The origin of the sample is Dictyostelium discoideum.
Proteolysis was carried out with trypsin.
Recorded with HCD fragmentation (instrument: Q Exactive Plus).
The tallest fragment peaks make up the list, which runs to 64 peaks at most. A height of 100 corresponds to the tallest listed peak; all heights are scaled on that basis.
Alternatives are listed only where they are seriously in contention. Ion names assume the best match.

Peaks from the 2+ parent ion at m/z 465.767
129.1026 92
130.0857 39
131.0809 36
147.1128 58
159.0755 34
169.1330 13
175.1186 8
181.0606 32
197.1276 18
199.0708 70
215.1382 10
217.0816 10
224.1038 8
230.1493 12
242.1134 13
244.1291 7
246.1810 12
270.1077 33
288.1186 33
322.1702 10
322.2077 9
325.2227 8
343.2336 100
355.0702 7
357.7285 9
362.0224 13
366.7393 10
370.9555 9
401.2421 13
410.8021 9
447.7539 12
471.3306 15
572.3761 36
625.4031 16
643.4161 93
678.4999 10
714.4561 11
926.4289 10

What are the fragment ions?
{"343.2336": "y(3)", "643.4161": "y(6)", "129.1026": "y(1)-H2O", "199.0708": "b(2)-H2O", "147.1128": "y(1)", "130.0857": "y(1)-NH3", "131.0809": "internal SA-CO", "572.3761": "y(5)", "159.0755": "internal SA", "288.1186": "b(3)", "270.1077": "b(3)-H2O", "197.1276": "internal PV", "625.4031": "y(6)-H2O", "471.3306": "y(4)", "169.1330": "internal PV-CO", "401.2421": "y(8)++", "246.1810": "y(2)", "230.1493": "internal TK", "714.4561": "y(7)", "217.0816": "b(2)", "322.2077": "y(6)++", "357.7285": "y(7)++", "325.2227": "y(3)-H2O", "244.1291": "internal AAT"}

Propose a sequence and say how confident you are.
1. [Acetyl]-SSAATKPVK [high]

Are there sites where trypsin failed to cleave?
The peptide contains none.